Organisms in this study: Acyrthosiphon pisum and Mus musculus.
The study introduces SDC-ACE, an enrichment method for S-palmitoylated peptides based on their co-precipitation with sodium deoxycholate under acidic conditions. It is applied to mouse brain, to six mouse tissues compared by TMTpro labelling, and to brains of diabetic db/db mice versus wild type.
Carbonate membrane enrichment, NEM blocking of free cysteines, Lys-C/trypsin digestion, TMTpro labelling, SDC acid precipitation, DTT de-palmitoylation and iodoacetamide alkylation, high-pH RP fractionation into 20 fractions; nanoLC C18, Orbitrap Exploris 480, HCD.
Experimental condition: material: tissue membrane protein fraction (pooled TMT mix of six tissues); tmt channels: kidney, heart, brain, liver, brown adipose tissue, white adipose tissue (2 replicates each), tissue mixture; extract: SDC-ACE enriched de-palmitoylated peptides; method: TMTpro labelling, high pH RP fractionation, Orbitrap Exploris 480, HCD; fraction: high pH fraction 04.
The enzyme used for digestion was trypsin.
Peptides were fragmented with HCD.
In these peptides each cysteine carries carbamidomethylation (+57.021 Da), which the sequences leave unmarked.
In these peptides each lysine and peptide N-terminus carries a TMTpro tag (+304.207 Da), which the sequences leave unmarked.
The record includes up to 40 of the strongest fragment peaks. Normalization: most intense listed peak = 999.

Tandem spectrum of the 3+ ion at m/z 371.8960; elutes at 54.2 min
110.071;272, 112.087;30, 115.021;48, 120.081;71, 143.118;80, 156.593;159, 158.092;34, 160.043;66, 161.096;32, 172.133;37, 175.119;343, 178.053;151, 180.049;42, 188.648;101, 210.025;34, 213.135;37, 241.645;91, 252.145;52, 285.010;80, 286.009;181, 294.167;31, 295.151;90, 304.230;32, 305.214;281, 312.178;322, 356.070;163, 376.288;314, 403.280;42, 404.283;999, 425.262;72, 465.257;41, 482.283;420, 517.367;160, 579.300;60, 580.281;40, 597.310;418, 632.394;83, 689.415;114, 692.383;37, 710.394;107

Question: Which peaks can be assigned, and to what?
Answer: 175.12 is y1 +R; 312.18 is y2 +H; 156.59 is y2 2+; 425.26 is y3 +L; 213.14 is y3 2+; 482.28 is y4 +G; 241.65 is y4 2+; 597.31 is y5 +D; 710.39 is y6 +L; 404.28 is b1 +V; 517.37 is b2 +L; 632.39 is b3 +D; 689.42 is b4 +G; 158.09 is y1-NH3; 294.17 is y2-H2O; 295.15 is y2-NH3; 465.26 is y4-NH3; 579.30 is y5-H2O; 580.28 is y5-NH3; 692.38 is y6-H2O; 376.29 is a1; 110.07 is immonium H; 112.09 is immonium R-NH3; 305.21 is cleaved tag

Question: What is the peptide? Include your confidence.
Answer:
1. VLDGLHR - 0.99

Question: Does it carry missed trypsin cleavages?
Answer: Zero missed sites.

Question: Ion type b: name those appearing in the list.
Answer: b1, b2, b3 and b4.